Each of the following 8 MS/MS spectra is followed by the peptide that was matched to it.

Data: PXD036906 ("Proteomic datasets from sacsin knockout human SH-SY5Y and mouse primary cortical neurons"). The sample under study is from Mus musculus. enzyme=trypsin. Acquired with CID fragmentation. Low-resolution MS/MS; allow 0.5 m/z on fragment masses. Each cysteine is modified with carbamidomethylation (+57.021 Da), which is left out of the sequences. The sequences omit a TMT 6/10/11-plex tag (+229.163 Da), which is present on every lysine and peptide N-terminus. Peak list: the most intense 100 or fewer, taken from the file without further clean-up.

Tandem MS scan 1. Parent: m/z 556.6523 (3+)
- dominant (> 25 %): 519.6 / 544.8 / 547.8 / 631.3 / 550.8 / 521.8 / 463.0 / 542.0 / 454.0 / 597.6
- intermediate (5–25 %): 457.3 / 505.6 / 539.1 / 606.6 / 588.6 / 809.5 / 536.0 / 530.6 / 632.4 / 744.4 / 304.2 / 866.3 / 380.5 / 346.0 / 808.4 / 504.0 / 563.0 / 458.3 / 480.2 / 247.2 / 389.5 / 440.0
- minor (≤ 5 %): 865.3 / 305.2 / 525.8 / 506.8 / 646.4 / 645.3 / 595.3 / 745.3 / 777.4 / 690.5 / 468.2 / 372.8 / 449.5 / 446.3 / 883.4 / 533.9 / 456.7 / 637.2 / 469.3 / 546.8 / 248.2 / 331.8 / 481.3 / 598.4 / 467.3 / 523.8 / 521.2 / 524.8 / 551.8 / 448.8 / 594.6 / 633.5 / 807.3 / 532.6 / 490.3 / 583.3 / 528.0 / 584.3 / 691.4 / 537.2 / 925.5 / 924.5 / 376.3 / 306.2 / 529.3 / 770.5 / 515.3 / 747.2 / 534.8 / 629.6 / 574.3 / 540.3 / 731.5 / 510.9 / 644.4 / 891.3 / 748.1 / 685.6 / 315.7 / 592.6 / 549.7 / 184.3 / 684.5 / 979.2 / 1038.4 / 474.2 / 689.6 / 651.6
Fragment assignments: 457.3 [y4], 631.3 [y6 +SS], 744.4 [y7 +L], 372.8 [y7²⁺], 446.3 [y8²⁺ +F], 480.2 [b2 +HL], 690.5 [b4 +PL], 777.4 [b5 +S], 924.5 [b6 +F], 463.0 [b6²⁺], 519.6 [b7²⁺ +L], 563.0 [b8²⁺ +S], 606.6 [b9²⁺ +S], 454.0 [b6-H2O²⁺], 597.6 [b9-H2O²⁺], 550.8 [precursor-H2O³⁺], 458.3 [y4 13C], 632.4 [y6 13C], 745.3 [y7 13C]
Putative peptide: HLPLSFLSSPGQR, confident, 99%
Calculated monoisotopic mass: 1666.9358 Da
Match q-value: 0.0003
Protein: Sterol regulatory element-binding protein 2 (Srebf2, Q3U1N2)
Neutral mass: 1666.935 Da
Order not fixed by the main ion series: H1-L2, P3-L4, P10-R13

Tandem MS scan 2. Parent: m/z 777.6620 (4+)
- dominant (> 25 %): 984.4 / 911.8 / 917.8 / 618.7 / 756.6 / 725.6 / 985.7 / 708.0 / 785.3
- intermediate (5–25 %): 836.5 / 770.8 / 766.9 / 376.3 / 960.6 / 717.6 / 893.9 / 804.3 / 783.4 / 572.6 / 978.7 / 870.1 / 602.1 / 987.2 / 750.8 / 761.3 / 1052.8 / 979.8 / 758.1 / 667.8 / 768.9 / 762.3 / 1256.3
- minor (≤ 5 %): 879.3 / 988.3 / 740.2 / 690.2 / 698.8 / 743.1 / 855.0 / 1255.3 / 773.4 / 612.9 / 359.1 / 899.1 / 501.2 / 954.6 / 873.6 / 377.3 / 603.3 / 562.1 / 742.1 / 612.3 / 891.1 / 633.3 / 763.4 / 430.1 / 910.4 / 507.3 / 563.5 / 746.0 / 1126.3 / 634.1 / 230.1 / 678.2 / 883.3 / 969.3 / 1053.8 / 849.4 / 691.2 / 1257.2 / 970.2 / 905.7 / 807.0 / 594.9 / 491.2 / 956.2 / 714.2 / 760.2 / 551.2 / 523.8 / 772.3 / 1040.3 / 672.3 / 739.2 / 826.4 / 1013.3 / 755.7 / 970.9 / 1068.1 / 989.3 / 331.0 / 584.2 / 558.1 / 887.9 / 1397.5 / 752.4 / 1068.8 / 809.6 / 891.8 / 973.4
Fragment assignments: 376.3 [y1 +K], 562.1 [y3 +AD], 633.3 [y4 +A], 690.2 [y5 +G], 761.3 [y6 +A], 572.6 [y9²⁺ +RPE], 785.3 [y14²⁺], 618.7 [y16³⁺ +QR], 870.1 [y23³⁺], 430.1 [b2 +EA], 501.2 [b3 +A], 602.1 [b4 +T], 770.8 [b12²⁺], 783.4 [b20³⁺], 911.8 [b25³⁺], 708.0 [y12²⁺ or b18³⁺], 377.3 [y1 13C], 603.3 [b4 13C], 691.2 [y5 13C]
Putative peptide: EAATPAWGLEQRPGAAERPEAGAADK, confident, 99%
Calculated monoisotopic mass: 3106.6202 Da
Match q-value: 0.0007
Neutral mass: 3106.619 Da
Order not fixed by the main ion series: E1-A2, P5-E10, Q11-R12, P13-E17, R18-E20, A24-D25

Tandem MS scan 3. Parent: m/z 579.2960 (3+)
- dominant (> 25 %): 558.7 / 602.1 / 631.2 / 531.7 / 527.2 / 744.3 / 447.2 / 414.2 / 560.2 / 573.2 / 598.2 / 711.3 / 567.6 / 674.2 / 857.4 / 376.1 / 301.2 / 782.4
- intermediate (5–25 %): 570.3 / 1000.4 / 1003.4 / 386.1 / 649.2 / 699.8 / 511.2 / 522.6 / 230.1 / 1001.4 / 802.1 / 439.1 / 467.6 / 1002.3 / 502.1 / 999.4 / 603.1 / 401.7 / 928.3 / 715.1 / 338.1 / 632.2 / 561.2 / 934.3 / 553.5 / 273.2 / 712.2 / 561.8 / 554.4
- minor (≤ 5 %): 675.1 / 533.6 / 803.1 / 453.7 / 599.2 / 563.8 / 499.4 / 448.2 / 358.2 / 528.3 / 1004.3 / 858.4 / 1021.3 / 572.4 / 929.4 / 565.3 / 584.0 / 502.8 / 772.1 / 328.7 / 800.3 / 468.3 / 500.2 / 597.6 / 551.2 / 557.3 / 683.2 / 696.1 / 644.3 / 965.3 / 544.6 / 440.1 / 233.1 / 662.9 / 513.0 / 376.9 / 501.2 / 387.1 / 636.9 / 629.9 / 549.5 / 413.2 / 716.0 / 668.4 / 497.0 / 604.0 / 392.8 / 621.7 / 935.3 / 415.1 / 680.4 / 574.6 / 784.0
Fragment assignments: 338.1 [y2 +YR], 439.1 [y3 +T], 602.1 [y4 +Y], 401.7 [y6²⁺ +SI], 531.7 [y8²⁺ +PY], 674.2 [b4], 467.6 [b6²⁺ +PY], 511.2 [b7²⁺ +S], 567.6 [b8²⁺ +I], 649.2 [b9²⁺ +Y], 699.8 [b10²⁺ +T], 527.2 [b3-H2O], 558.7 [b8-H2O²⁺], 573.2 [precursor-H2O³⁺], 440.1 [y3 13C], 528.3 [b3-H2O 13C], 603.1 [y4 13C], 675.1 [b4 13C]
Putative peptide: DLSEPYSIYTYR, confident, 99%
Calculated monoisotopic mass: 1734.8668 Da
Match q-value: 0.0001
Protein: N-alpha-acetyltransferase 30 (Naa30, Q8CES0)
Neutral mass: 1734.866 Da
Order not fixed by the main ion series: D1-E4, P5-Y6, Y11-R12

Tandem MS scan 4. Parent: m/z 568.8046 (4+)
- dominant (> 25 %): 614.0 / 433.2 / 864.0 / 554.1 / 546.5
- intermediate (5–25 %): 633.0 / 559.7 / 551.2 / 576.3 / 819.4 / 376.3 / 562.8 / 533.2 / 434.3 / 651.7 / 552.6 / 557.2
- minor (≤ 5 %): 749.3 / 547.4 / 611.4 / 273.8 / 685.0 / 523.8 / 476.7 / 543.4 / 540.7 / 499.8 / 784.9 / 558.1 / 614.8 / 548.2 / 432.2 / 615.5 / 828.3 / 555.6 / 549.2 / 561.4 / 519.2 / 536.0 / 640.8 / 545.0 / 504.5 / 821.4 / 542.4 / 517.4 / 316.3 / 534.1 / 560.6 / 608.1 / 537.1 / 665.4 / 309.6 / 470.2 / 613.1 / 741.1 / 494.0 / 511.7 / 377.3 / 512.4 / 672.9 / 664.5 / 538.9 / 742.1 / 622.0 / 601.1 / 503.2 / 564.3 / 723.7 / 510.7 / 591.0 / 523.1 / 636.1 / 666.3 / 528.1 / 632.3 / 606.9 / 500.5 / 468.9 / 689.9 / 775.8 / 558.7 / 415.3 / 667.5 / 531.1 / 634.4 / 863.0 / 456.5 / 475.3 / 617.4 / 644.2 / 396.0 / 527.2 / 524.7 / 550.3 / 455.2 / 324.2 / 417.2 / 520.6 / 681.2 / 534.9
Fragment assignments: 376.3 [y1 +K], 433.2 [y2 +G], 546.5 [y3 +L], 273.8 [y3²⁺], 432.2 [b2 +DS], 611.4 [b9²⁺], 685.0 [b10²⁺ +F], 749.3 [b11²⁺ +E], 784.9 [b12²⁺ +A], 864.0 [b14²⁺ +SA], 819.4 [b13-H2O²⁺], 377.3 [y1 13C], 434.3 [y2 13C]
Putative peptide: DSGRDYVAQFEASALGK, confident, 99%
Calculated monoisotopic mass: 2271.1901 Da
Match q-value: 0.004
Protein: Apolipoprotein A-I (APOA1, P15497)
Neutral mass: 2271.189 Da
Order not fixed by the main ion series: D1-S2, G3-Q9, S13-A14

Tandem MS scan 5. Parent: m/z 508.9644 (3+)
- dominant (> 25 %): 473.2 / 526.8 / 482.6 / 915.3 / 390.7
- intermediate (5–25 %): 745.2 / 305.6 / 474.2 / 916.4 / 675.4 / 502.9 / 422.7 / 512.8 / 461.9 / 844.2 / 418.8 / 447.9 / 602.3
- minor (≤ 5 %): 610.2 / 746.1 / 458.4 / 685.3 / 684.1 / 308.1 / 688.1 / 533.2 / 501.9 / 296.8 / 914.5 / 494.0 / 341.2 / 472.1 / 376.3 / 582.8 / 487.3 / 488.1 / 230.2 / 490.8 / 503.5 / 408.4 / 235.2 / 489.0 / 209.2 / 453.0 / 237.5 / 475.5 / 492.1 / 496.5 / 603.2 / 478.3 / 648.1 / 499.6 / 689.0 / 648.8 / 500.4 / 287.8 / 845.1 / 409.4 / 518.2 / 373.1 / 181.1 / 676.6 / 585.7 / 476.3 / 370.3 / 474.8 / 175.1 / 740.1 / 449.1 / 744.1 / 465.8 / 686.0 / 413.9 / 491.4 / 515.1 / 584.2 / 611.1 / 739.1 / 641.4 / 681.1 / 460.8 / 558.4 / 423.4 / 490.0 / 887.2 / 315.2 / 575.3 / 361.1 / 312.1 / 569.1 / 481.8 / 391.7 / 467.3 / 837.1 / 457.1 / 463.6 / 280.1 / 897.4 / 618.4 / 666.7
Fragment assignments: 473.2 [y2 +PK], 610.2 [y3 +H], 305.6 [y3²⁺], 341.2 [y4²⁺ +A], 390.7 [y5²⁺ +V], 533.2 [b3 +TTT], 745.2 [b5 +PD], 844.2 [b6 +V], 422.7 [b6²⁺], 915.3 [b7 +A], 526.8 [b8²⁺ +H], 502.9 [precursor-H2O³⁺], 474.2 [y2 13C], 611.1 [y3 13C], 746.1 [b5 13C], 845.1 [b6 13C], 916.4 [b7 13C]
Putative peptide: TTTPDVAHPK, confident, 99%
Calculated monoisotopic mass: 1523.8713 Da
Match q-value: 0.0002
Protein: Oxidation resistance protein 1 (Oxr1, Q4KMM3)
Neutral mass: 1523.871 Da
Order not fixed by the main ion series: T1-T3, P4-D5, P9-K10

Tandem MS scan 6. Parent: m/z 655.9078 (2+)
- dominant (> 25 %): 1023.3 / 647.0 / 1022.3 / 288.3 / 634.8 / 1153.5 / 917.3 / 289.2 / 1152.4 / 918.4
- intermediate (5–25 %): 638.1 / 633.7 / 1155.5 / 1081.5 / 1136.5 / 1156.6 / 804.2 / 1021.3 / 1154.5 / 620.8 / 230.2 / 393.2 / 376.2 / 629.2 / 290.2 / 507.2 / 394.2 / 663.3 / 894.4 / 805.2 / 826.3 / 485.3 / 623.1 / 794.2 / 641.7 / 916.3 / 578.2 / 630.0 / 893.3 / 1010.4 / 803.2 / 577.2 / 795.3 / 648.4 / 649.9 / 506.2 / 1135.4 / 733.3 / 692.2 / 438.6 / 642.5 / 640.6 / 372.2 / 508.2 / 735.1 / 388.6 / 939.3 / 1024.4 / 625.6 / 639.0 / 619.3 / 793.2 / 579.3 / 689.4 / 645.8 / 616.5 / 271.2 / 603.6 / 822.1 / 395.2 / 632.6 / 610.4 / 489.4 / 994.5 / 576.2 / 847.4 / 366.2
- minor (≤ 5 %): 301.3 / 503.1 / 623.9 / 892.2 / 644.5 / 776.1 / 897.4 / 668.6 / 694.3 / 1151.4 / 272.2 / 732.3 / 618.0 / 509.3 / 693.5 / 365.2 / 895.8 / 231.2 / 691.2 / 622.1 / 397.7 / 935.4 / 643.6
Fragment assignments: 376.2 [y1 +K], 489.4 [y2 +I], 663.3 [y4 +SS], 826.3 [y5 +Y], 1010.4 [y7 +AL], 301.3 [b1 +A], 372.2 [b2 +A], 485.3 [b3 +L], 648.4 [b4 +Y], 935.4 [b7 +SSI], 647.0 [precursor-H2O²⁺]
Putative peptide: AALYSSIK, confident, 99%
Calculated monoisotopic mass: 1309.8011 Da
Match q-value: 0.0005
Protein: Isoform 2 of PH and SEC7 domain-containing protein 1 (Psd, Q5DTT2-2)
Neutral mass: 1309.801 Da
Order not fixed by the main ion series: none

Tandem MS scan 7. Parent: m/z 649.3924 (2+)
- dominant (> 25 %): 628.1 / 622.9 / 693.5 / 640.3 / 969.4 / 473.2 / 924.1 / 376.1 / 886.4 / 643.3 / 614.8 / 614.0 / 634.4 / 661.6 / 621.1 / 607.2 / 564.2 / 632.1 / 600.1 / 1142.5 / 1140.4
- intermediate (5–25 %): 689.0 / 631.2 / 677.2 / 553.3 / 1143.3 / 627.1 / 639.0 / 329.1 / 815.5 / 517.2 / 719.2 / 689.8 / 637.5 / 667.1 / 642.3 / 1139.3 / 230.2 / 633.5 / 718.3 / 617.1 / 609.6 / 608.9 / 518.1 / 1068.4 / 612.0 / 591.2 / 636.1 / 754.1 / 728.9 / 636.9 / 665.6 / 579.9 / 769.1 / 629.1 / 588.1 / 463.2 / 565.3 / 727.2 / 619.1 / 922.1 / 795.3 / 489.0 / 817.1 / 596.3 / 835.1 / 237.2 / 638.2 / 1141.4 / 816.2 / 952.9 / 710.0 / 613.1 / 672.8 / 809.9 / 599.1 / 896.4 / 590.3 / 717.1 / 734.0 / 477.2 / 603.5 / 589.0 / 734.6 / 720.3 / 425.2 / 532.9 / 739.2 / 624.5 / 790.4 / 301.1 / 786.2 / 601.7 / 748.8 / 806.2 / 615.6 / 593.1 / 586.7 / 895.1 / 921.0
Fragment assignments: 376.1 [y1 +K], 463.2 [y2 +S], 564.2 [y3 +T], 677.2 [y4 +L], 969.4 [y6 +YE], 329.1 [b1 +V], 621.1 [b3 +YE], 301.1 [a1], 640.3 [precursor-H2O²⁺], 565.3 [y3 13C]
Putative peptide: VYELTSK, probable, 90%
Calculated monoisotopic mass: 1296.7695 Da
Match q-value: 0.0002
Protein: Microprocessor complex subunit DGCR8 (Dgcr8, Q9EQM6)
Neutral mass: 1296.770 Da
Order not fixed by the main ion series: Y2-E3

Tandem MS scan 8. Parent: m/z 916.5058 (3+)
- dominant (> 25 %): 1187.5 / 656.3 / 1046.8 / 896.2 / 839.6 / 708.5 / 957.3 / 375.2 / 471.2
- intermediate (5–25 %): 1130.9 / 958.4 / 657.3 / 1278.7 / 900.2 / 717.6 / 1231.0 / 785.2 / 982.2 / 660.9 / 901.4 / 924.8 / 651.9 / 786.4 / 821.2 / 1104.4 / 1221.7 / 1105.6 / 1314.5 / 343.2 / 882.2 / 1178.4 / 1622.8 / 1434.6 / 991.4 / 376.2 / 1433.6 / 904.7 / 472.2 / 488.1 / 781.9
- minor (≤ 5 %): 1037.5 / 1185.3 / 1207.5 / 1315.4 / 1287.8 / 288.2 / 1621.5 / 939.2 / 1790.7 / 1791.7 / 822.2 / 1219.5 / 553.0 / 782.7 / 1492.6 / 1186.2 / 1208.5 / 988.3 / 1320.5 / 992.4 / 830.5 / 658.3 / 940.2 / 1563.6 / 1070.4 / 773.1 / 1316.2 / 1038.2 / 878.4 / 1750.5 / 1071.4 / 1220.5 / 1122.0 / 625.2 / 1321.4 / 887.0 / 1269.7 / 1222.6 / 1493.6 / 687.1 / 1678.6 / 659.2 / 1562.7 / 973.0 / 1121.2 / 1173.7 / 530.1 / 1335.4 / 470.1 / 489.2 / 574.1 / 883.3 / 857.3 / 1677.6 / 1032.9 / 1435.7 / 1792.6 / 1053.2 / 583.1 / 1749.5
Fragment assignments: 288.2 [y2 +LR], 375.2 [y3 +S], 488.1 [y4 +L], 656.3 [y6 +PA], 785.2 [y7 +E], 900.2 [y8 +D], 957.3 [y9 +G], 1070.4 [y10 +L], 1185.3 [y11 +D], 1314.5 [y12 +E], 343.2 [b1 +L], 471.2 [b2 +Q], 625.2 [b4 +PG], 821.2 [b6 +PV], 878.4 [b7 +G], 991.4 [b8 +L], 1104.4 [b9 +L], 1219.5 [b10 +D], 1320.5 [b11 +T], 660.9 [b11²⁺], 1433.6 [b12 +I], 717.6 [b12²⁺], 1562.7 [b13 +E], 781.9 [b13²⁺], 1677.6 [b14 +D], 839.6 [b14²⁺], 1790.7 [b15 +L], 896.2 [b15²⁺], 924.8 [b16²⁺ +G], 982.2 [b17²⁺ +D], 1046.8 [b18²⁺ +E], 1130.9 [b20²⁺ +PA], 1187.5 [b21²⁺ +L], 1231.0 [b22²⁺ +S], 882.2 [y8-H2O], 939.2 [y9-H2O], 708.5 [b12-H2O²⁺], 1221.7 [b22-H2O²⁺], 1278.7 [b23-NH3²⁺ or b23-H2O²⁺], 376.2 [y3 13C], 472.2 [b2 13C], 489.2 [y4 13C], 657.3 [y6 13C], 786.4 [y7 13C], 883.3 [y8-H2O 13C], 940.2 [y9-H2O 13C], 958.4 [y9 13C], 992.4 [b8 13C], 1186.2 [y11 13C], 1220.5 [b10 13C], 1315.4 [y12 13C], 1321.4 [b11 13C], 1434.6 [b12 13C], 1791.7 [b15 13C]
Putative peptide: LQPGPVGLLDTIEDLGDEPALSLR, confident, 99%
Calculated monoisotopic mass: 2746.4956 Da
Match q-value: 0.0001
Protein: Receptor expression-enhancing protein 2 (Reep2, Q8VCD6)
Neutral mass: 2746.496 Da
Order not fixed by the main ion series: P3-G4, P5-V6, P19-A20, L23-R24